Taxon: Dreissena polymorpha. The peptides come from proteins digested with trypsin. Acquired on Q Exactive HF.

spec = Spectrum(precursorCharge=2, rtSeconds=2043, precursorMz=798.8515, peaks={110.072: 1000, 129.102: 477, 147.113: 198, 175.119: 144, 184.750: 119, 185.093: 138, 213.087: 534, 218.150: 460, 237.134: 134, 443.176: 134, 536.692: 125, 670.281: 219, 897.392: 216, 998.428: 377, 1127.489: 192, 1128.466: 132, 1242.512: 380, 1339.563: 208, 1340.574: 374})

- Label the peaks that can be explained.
  147.113	y1 +K
218.150	y2 +A
897.392	y7
1127.489	y9 +ET
1242.512	y10 +D
1339.563	y11 +P
670.281	y11++
129.102	y1-H2O
185.093	internal-PD-CO
213.087	internal-PD
443.176	internal-PDET

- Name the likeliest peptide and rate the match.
  SGIPDETC[+57.0215]NNYQAK
P(correct): 99%

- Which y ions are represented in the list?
  y1, y2, y7, y9, y10 and y11.